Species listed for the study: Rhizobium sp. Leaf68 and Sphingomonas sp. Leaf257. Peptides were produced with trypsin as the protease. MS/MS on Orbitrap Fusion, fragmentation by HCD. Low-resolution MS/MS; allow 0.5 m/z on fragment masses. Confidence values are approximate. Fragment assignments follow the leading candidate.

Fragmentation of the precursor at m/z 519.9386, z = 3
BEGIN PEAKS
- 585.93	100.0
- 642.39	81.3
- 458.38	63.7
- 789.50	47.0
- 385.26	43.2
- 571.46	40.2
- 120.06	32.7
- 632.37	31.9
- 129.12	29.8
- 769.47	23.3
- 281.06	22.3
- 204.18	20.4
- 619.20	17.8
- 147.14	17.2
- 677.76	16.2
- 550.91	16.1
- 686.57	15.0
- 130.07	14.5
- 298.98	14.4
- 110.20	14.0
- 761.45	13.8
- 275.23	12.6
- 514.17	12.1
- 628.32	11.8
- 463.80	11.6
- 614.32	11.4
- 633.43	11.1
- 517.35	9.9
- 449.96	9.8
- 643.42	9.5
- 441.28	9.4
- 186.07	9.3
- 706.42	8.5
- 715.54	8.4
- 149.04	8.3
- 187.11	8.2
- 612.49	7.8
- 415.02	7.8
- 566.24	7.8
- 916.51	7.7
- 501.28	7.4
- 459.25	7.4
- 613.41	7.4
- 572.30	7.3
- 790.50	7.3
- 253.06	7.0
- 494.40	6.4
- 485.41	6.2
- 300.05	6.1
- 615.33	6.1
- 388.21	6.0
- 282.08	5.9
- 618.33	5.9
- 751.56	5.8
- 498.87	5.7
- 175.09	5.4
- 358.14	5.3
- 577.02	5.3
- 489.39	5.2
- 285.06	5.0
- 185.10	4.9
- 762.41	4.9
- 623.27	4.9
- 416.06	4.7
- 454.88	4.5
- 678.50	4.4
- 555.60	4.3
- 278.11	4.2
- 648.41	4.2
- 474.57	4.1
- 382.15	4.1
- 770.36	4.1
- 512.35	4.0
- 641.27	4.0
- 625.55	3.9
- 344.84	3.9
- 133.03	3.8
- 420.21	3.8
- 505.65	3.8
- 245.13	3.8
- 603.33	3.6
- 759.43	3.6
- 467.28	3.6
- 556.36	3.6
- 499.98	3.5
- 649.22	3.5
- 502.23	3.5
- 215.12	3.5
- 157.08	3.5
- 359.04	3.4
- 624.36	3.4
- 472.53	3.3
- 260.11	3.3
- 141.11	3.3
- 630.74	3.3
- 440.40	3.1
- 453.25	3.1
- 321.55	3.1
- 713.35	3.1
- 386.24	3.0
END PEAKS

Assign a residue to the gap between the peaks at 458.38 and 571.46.
The separation is 113.08, consistent with leucine or isoleucine (L/I) at residue mass 113.08.

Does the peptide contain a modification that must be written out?
No, there is none to report.

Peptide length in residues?
Peptide length = 14 residues.

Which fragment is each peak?
147.14 y1+ +K; 204.18 y2+ +G; 275.23 y3+ +A; 388.21 y4+ +L; 517.35 y5+ +E; 632.37 y6+ +D; 769.47 y7+ +H; 385.26 y7++; 916.51 y8+ +F; 550.91 y10++ +LA; 458.38 b4+; 571.46 b5+ +L; 789.50 b7+ +AF; 463.80 b8++ +H; 585.93 b10++ +DE; 677.76 b12++ +LA; 706.42 b13++ +G; 614.32 y6-H2O+; 449.96 y8-H2O++; 441.28 b4-NH3+; 129.12 a1+ or y1-H2O+; 642.39 b6+ or b11++; 514.17 precursor-H2O+++; 110.20 H immonium; 120.06 F immonium; 459.25 b4+ 13C; 572.30 b5+ 13C; 633.43 y6+ 13C; 770.36 y7+ 13C; 790.50 b7+ 13C

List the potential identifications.
RVSDLAFHDELAGK
Confidence in the match: 0.99
Other candidates: n/a

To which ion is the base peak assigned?
The peak at m/z 585.93 is b10++: the first 10 residues (RVSDLAFHDE), charge 2+.

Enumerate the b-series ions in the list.
b4, b5, b7, b8, b10, b12 and b13.

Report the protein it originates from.
ferredoxin--NADP(+) reductase (HKX05_00145, A0A7Y7QWQ4, Sphingomonas sanguinis), residues 159 to 172 (shared; other genes: 4).